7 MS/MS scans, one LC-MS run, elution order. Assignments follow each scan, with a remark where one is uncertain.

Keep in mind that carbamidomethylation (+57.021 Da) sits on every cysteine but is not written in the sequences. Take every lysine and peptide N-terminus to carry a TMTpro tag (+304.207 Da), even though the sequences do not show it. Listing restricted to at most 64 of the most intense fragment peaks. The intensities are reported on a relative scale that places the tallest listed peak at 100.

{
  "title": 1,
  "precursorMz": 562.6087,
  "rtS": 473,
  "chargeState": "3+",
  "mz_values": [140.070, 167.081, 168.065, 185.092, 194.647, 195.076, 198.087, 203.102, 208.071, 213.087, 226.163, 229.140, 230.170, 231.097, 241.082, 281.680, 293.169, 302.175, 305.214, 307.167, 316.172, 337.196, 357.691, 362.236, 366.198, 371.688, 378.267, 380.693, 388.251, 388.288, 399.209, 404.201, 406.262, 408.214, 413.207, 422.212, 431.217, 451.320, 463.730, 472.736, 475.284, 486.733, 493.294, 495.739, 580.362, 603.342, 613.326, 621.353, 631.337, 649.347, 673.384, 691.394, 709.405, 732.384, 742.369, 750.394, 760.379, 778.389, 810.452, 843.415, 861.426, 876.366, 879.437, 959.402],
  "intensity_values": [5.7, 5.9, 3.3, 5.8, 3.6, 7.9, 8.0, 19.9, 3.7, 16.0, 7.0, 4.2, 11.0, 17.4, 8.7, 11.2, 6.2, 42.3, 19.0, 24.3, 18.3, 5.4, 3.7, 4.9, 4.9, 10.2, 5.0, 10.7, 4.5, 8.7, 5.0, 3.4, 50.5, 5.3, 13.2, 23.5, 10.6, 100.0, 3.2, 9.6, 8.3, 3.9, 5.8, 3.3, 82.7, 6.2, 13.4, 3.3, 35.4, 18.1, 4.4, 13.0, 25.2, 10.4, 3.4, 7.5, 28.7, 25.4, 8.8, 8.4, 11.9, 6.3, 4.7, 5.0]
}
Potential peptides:
- TSS(ph)SETEEK (prob. 0.60)
- TSSS(ph)ETEEK (prob. 0.35)
These differ only in where the modification sits.
Protein: CD2-associated protein (CD2AP, Q9Y5K6)
Marked peaks, taking the likeliest candidate: 203.102 int(ET-CO); 213.087 int(ET-H2O); 226.163 y1 2+; 231.097 int(ET); 281.680 y2-H2O 2+; 305.214 tag ion; 378.267 a1; 406.262 b1; 451.320 y1; 475.284 b2-H2O; 493.294 b2; 580.362 y2; 649.347 b4-H3PO4; 691.394 y3-H2O; 709.405 y3; 778.389 b5-H3PO4; 810.452 y4; 843.415 prec 2+; 876.366 b5; 879.437 b6-H3PO4; 959.402 b6-H2O

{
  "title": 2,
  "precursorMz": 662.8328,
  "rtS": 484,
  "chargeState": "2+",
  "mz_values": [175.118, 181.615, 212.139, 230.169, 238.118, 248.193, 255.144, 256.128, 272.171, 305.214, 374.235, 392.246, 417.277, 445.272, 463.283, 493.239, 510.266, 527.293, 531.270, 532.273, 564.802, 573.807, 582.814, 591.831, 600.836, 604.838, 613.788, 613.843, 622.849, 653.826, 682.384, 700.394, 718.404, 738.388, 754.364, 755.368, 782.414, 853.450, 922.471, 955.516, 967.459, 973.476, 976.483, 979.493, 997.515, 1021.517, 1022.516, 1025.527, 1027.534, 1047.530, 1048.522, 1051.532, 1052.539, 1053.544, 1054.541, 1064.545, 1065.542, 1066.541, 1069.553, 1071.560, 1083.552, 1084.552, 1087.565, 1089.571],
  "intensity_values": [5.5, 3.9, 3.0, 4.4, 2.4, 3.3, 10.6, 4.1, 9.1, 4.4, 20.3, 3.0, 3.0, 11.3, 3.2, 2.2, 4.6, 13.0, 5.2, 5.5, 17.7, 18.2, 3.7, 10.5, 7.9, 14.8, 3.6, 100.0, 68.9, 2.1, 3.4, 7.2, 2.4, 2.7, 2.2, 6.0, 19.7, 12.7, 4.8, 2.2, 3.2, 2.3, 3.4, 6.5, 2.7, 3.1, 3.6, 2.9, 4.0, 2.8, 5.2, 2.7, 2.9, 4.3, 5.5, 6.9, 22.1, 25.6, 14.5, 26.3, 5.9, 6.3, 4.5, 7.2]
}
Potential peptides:
- S(ph)APGTPGTPR (prob. 0.98)
Cleavages seen: 5 of 9
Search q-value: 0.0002
Protein: Mitogen-activated protein kinase kinase kinase 11 (MAP3K11, Q16584)
Order not shown by the fragments: P3-T5, P6-T8
Marked peaks: 175.118 y1; 238.118 int(PGT-H2O); 255.144 y2-NH3; 256.128 int(PGT); 272.171 y2; 305.214 tag ion; 445.272 b2-H3PO4; 510.266 y5-NH3; 527.293 y5; 613.843 prec-H3PO4 2+; 653.826 prec-H2O 2+; 700.394 b5-H3PO4; 782.414 y8; 853.450 y9; 955.516 b8-H3PO4

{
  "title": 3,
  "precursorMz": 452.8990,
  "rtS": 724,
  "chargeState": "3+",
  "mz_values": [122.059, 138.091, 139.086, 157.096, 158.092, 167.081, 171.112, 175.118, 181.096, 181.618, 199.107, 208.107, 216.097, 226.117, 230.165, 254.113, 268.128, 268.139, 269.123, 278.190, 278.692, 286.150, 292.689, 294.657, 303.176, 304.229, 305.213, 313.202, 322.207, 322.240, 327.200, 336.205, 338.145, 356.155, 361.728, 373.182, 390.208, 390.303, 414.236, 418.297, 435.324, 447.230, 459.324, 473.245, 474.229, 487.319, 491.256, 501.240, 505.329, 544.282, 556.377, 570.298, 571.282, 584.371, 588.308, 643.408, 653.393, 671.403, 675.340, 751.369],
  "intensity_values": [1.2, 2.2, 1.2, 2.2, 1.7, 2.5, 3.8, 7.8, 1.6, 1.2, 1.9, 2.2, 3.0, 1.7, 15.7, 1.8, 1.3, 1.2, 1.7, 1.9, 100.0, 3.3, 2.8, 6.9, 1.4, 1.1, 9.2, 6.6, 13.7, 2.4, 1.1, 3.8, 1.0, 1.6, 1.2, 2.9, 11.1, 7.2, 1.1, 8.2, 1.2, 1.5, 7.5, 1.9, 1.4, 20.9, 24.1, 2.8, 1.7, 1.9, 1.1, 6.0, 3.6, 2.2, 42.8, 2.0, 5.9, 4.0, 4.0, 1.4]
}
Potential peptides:
- LS(ph)PSPTSQR (prob. 0.98)
Cleavages seen: 7 of 8
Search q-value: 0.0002
Protein: Prelamin-A/C (LMNA, P02545)
Order not shown by the fragments: S2-P3
Marked peaks: 158.092 y1-NH3; 171.112 int(PT-CO); 175.118 y1; 181.096 int(PT-H2O); 199.107 int(PT); 216.097 int(SQ); 286.150 y2-NH3; 294.657 y5 2+; 303.176 y2; 305.213 tag ion; 373.182 y3-NH3; 390.208 y3; 390.303 a1; 418.297 b1; 473.245 y4-H2O; 474.229 y4-NH3; 487.319 b2-H3PO4; 491.256 y4; 570.298 y5-H2O; 571.282 y5-NH3; 584.371 b3-H3PO4; 588.308 y5; 671.403 b4-H3PO4; 675.340 y6; 751.369 b4-H2O

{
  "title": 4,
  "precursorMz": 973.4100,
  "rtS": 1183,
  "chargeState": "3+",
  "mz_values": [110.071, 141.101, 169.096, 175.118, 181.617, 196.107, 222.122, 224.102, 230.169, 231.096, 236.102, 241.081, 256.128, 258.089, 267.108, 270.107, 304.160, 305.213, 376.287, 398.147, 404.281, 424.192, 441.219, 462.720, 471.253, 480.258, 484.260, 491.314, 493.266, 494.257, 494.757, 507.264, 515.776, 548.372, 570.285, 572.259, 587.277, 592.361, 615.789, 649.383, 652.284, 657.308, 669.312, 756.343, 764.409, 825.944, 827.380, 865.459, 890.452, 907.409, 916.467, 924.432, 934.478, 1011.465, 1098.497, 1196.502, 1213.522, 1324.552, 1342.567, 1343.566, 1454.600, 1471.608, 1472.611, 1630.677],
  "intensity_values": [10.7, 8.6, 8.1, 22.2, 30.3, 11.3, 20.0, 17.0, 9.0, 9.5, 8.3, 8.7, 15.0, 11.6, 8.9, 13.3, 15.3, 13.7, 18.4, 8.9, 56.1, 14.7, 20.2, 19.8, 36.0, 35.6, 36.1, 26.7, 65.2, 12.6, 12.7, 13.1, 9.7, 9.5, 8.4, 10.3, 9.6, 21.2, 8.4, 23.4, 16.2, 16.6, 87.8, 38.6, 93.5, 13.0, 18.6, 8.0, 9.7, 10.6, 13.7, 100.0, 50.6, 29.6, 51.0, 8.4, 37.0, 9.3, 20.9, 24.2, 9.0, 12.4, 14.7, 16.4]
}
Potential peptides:
- VSTGDTS(ph)PCGTEEDSSPASPMHER (prob. 0.95)
Cleavages seen: 19 of 23
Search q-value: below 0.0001
Protein: Uncharacterized protein KIAA0930 (KIAA0930, Q6ICG6)
Order not shown by the fragments: S7-T11
Marked peaks: 110.071 immonium H; 141.101 int(PA-CO); 169.096 int(PA); 175.118 y1; 231.096 int(TE); 256.128 int(SPA); 258.089 int(PC); 267.108 int(HE); 304.160 y2; 305.213 tag ion; 376.287 a1; 398.147 int(MHE); 404.281 b1; 424.192 y3-NH3; 441.219 y3; 462.720 y8 2+; 491.314 b2; 572.259 y4; 592.361 b3; 649.383 b4; 652.284 y5-NH3; 669.312 y5; 756.343 y6; 764.409 b5; 827.380 y7; 865.459 b6; 907.409 y8-NH3; 924.432 y8; 934.478 b7-H3PO4; 1011.465 y9; 1098.497 y10; 1196.502 y11-NH3; 1213.522 y11; 1324.552 y12-H2O; 1342.567 y12; 1343.566 y12 13C; 1471.608 y13; 1472.611 y13 13C

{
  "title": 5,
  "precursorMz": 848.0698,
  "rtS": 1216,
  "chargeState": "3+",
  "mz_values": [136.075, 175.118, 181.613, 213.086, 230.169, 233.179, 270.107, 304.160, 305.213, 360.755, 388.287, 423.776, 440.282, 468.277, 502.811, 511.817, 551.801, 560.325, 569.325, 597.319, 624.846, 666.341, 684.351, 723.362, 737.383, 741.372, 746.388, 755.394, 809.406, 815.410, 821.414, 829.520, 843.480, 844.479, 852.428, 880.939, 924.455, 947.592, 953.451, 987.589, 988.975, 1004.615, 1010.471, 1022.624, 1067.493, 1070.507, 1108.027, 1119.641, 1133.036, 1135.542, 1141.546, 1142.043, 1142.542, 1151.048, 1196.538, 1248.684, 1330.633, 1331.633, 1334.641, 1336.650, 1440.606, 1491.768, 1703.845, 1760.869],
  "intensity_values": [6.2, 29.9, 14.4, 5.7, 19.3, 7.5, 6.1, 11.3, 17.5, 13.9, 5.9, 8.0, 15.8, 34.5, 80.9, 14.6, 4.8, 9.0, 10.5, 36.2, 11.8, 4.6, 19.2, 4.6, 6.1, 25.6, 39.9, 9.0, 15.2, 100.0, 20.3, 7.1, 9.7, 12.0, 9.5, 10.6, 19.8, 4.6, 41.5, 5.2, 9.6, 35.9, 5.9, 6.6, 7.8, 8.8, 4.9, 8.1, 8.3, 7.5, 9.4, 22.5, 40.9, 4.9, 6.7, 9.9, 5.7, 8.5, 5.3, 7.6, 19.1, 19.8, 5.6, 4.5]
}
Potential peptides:
- YESGPDGGEEDGTGS(ph)LKR (prob. 0.90)
- YESGPDGGEEDGT(ph)GSLKR (prob. 0.05)
These differ only in where the modification sits.
Cleavages seen: 11 of 17
Protein: Isoform N of Kinesin light chain 1 (KLC1, Q07866-6)
Order not shown by the fragments: P5-D6, E10-D11, G12-S15, L16-K17
Marked peaks, taking the likeliest candidate: 136.075 immonium Y; 175.118 y1; 213.086 int(PD); 270.107 int(GPD); 305.213 tag ion; 360.755 y3 2+; 423.776 y5-H3PO4 2+; 440.282 a1; 468.277 b1; 502.811 y7-H3PO4 2+; 551.801 y7 2+; 560.325 y8-H3PO4 2+; 569.325 a2; 597.319 b2; 624.846 y9-H3PO4 2+; 666.341 b3-H2O; 684.351 b3; 723.362 b4-H2O; 741.372 b4; 746.388 y12-H3PO4 2+; 815.410 prec-H3PO4 3+; 852.428 y14-H3PO4 2+; 880.939 y15-H3PO4 2+; 924.455 y16-H3PO4 2+; 947.592 y6-H3PO4; 953.451 b6; 988.975 y17-H3PO4 2+; 1004.615 y7-H3PO4; 1010.471 b7; 1067.493 b8; 1119.641 y8-H3PO4; 1196.538 b9; 1248.684 y9-H3PO4; 1440.606 b11; 1491.768 y12-H3PO4; 1703.845 y14-H3PO4; 1760.869 y15-H3PO4

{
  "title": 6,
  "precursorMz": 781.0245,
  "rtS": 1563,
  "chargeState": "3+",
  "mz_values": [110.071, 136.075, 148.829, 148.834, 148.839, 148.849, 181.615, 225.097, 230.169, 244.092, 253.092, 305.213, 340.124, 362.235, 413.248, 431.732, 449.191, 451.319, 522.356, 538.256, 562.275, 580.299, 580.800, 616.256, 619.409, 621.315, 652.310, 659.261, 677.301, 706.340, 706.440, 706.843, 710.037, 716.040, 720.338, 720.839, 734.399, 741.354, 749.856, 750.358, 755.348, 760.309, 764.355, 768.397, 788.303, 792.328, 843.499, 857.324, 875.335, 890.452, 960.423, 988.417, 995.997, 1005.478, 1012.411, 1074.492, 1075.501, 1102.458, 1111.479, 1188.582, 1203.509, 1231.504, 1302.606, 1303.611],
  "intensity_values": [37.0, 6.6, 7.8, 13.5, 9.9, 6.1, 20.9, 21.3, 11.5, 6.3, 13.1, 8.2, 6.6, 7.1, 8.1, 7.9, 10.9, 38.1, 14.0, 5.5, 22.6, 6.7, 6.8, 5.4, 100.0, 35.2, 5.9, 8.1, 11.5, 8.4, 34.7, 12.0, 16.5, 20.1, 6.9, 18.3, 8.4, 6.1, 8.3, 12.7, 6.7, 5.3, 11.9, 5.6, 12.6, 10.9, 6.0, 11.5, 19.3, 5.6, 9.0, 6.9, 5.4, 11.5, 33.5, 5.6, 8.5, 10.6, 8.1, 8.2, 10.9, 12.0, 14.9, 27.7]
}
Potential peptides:
- GSGDIS(ph)SDS(ph)IDHSPAK (prob. 0.75)
- GSGDISS(ph)DS(ph)IDHSPAK (prob. 0.20)
These differ only in where the modification sits.
Protein: Histone-lysine N-methyltransferase SUV39H2 (SUV39H2, Q9H5I1)
Marked peaks, taking the likeliest candidate: 110.071 immonium H; 305.213 tag ion; 340.124 int(DHS); 362.235 b1; 413.248 y5-H2O 2+; 451.319 y1; 522.356 y2; 619.409 y3; 621.315 b4; 706.440 y4; 720.839 y10 2+; 734.399 b5; 755.348 y11-H3PO4 2+; 843.499 y5; 890.452 b7-H3PO4; 1005.478 b8-H3PO4

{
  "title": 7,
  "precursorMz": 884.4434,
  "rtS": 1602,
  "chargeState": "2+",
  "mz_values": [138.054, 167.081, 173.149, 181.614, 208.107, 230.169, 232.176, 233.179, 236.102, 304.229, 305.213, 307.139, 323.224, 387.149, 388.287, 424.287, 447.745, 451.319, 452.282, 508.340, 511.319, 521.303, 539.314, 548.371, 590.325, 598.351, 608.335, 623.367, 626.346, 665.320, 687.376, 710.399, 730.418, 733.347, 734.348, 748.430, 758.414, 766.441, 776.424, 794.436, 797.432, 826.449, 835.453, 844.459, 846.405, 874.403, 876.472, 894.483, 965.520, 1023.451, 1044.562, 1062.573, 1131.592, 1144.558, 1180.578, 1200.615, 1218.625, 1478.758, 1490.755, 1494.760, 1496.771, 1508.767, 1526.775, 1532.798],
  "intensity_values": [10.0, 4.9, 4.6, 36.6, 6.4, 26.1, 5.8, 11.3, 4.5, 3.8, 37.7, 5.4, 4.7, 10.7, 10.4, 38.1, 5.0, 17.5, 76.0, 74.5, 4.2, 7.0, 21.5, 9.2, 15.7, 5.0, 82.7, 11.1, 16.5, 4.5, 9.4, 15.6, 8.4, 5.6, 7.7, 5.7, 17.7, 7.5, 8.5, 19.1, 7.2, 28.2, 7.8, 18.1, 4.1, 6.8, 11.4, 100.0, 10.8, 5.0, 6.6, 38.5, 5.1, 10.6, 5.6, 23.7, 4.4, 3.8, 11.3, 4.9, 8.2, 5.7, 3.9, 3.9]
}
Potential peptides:
- FSS(ph)PAPSSDGK (prob. 0.99)
Cleavages seen: 10 of 10
Protein: PHD finger protein 12 (PHF12, Q96QT6)
Order not shown by the fragments: none
Marked peaks: 305.213 tag ion; 387.149 int(PSSD); 424.287 a1; 447.745 y6 2+; 451.319 y1; 452.282 b1; 508.340 y2; 511.319 a2; 521.303 b2-H2O; 539.314 b2; 608.335 b3-H3PO4; 623.367 y3; 710.399 y4; 776.424 b5-H3PO4; 797.432 y5; 835.453 prec-H3PO4 2+; 846.405 a5; 874.403 b5; 876.472 y6-H2O; 894.483 y6; 965.520 y7; 1044.562 y8-H2O; 1062.573 y8; 1131.592 y9-H3PO4; 1218.625 y10-H3PO4

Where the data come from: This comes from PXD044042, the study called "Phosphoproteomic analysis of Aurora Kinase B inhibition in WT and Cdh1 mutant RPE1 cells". Sampled organism(s): Homo sapiens. The protease here was trypsin. Peptides were fragmented with HCD and the spectra were recorded on Orbitrap Eclipse.